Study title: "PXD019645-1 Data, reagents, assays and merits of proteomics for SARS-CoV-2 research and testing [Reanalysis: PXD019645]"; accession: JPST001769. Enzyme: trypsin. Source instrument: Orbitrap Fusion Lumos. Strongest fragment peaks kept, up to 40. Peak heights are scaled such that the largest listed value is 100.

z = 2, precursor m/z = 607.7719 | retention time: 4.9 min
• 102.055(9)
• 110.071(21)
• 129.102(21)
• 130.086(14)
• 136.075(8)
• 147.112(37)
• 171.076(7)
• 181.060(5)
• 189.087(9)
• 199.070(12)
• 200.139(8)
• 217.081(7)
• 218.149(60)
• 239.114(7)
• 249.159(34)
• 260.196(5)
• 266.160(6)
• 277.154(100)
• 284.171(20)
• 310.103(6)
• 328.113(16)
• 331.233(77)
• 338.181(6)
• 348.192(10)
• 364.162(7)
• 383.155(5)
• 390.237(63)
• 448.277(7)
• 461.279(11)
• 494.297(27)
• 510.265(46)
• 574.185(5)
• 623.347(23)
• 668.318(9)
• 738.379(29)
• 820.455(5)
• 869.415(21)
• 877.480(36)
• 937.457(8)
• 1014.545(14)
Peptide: ESEMDLPEHK (confident)
Elemental formula: C50H79N13O20S | Calculated monoisotopic mass: 1213.5285 Da | Explained intensity: 37% | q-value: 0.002 | Order taken from the database: E1-S2, P7-E8
Interpreted peaks: 102.06 [a(1)], 110.07 [Imm-H], 129.10 [y(1)-H2O], 130.09 [y(1)-NH3], 147.11 [y(1)], 189.09 [a(2)], 199.07 [b(2)-H2O], 217.08 [b(2)], 266.16 [y(2)-H2O], 284.17 [y(2)], 328.11 [b(3)-H2O], 364.16 [int. PEH], 510.27 [y(4)], 574.19 [b(5)-H2O], 623.35 [y(5)], 738.38 [y(6)], 869.42 [y(7)]